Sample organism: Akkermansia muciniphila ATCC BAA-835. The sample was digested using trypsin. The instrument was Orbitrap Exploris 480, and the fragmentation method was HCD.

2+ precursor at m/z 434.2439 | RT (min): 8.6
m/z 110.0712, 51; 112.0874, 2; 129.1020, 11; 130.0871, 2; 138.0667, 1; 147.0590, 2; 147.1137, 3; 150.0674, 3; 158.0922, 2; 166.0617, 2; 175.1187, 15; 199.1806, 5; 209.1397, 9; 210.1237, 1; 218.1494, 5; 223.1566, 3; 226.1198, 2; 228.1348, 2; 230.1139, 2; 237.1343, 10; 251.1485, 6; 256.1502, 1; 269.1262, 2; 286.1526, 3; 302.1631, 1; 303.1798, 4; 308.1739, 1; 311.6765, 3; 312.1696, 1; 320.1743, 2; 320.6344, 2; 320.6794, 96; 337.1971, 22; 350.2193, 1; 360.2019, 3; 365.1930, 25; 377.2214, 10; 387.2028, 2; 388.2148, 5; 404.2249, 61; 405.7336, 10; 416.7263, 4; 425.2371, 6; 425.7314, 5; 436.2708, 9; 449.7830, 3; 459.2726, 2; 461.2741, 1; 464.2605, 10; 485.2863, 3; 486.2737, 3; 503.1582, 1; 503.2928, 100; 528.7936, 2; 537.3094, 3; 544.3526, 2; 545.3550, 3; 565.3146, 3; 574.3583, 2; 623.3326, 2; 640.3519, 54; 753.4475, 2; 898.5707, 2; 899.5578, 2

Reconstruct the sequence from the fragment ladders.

The precursor is at m/z 434.2439, its charge is 2+, and its neutral mass is 866.473 Da.

y fragments, read from the C-terminus, starting with one water and one proton (19.018):
y1 175.1187: +156.1009 = R
y2 303.1798: +128.0611 = Q
y3 404.2249: +101.0451 = T
y4 503.2928: +99.0679 = V
y5 640.3519: +137.0591 = H
Subtracting the last y ion from MH+: 227.13 = a gap consistent with A + R, or L/I + N, or Q + V

b ladder (N-terminus first), start = proton (1.007):
b? 228.1348: +227.1275 = a gap consistent with A + R, or L/I + N, or Q + V
b? 365.1930: +137.0582 = H
b? 464.2605: +99.0675 = V
b? 565.3146: +101.0541 = T
MH+ less water exceeds the last b ion by 284.16, corresponding to a gap consistent with Q + R

Putting the steps together: <227.1275>HVTQR. This is not a full sequence.

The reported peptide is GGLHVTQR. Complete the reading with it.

Gap 227.1275 -> GGL (227.127)
Its calculated mass is 866.472 Da, and the precursor gives 866.473.

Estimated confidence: 99%
Matched peaks:
110.0712: imm. H
112.0874: imm. R-17
158.0922: y1-17
175.1187: y1
209.1397: internal HV-28
210.1237: b3-18
223.1566: internal LH-28
228.1348: b3
230.1139: internal TQ
237.1343: internal HV
251.1485: internal LH
286.1526: y2-17
303.1798: y2
308.1739: internal GLH
311.6765: y5-18(2+)
312.1696: y5-17(2+)
320.6794: y5(2+)
337.1971: a4
350.2193: internal LHV
365.1930: b4
377.2214: y6(2+)
387.2028: y3-17
404.2249: y3
405.7336: y7(2+)
425.2371: parent-18(2+)
425.7314: parent-17(2+)
464.2605: b5
485.2863: y4-18
503.2928: y4
565.3146: b6
640.3519: y5